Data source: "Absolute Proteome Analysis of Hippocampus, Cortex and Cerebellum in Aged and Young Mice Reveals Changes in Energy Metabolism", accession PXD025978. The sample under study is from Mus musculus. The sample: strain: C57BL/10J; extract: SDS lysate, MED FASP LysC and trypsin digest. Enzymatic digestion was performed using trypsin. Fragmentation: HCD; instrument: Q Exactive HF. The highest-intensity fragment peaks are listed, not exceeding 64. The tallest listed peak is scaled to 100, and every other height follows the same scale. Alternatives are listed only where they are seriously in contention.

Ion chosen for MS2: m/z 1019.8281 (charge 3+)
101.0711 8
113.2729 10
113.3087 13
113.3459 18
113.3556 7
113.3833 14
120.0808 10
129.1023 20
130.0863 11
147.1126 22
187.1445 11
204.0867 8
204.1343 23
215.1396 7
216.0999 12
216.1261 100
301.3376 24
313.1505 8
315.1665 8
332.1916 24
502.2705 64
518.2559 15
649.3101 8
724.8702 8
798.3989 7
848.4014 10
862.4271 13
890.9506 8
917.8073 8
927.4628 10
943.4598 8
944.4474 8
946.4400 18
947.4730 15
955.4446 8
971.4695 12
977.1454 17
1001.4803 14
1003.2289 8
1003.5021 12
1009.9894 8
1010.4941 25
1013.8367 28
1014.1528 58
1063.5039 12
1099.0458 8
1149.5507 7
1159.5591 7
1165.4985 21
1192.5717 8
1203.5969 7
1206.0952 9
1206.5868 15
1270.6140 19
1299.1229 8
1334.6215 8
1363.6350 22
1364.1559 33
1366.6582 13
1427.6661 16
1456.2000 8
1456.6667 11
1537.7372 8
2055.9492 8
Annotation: 101.0711 (imm. Q) | 120.0808 (imm. F) | 129.1023 (y1-H2O) | 130.0863 (y1-NH3) | 147.1126 (y1) | 204.1343 (y2) | 215.1396 (a2) | 315.1665 (y3-NH3) | 332.1916 (y3) | 502.2705 (b8^2) | 518.2559 (y5) | 724.8702 (b12^2) | 798.3989 (b13^2) | 862.4271 (b14^2) | 890.9506 (b15^2) | 946.4400 (y18^2) | 947.4730 (b16^2) | 1013.8367 (parent-H2O^3) | 1014.1528 (parent-NH3^3) | 1063.5039 (b18^2) | 1099.0458 (b19^2) | 1149.5507 (b20^2) | 1206.0952 (b21^2) | 1206.5868 (b10-NH3) | 1270.6140 (b22^2) | 1299.1229 (b23^2) | 1334.6215 (y13) | 1363.6350 (b24^2) | 1427.6661 (b25^2) | 1456.2000 (b26^2)
Call: ELRLRGYDYGPQFQGICEATLEGEQGK
Assignment confidence: high
Alternative assignments: none
Elemental formula: C133H205N37O44S